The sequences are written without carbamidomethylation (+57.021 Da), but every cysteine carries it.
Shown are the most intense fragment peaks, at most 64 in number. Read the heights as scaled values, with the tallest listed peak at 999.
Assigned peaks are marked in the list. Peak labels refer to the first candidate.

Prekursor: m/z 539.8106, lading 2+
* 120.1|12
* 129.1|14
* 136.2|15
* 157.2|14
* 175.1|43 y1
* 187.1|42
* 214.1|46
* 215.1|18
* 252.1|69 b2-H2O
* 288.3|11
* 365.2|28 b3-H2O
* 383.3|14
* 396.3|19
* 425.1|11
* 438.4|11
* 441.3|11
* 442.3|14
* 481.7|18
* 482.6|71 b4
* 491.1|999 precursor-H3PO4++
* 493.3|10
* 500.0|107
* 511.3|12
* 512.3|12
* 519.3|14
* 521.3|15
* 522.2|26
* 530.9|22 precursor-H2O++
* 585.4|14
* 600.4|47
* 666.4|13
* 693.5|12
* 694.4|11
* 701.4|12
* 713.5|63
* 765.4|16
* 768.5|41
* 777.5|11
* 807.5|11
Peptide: RLLVALS(ph)AR
Confidence: 0.98
PTMs: phosphorylation on S7
Molecular formula: C44H84N15O14P
Monoisotopic mass: 1077.6060 Da
Precursor mass error: +0.6 ppm
Matched intensity: 63%
Bonds covered: 2 of 8
Observed mass: 1077.607 Da

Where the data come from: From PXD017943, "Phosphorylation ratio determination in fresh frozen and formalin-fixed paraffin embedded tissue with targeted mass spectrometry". The biological material was derived from Homo sapiens. Recorded for this sample: material: fresh frozen brain tissue; clinical group: normal brain. What were the spectra measured on? Orbitrap Fusion Lumos. Fragment masses are of low resolution, good to about 0.5 m/z.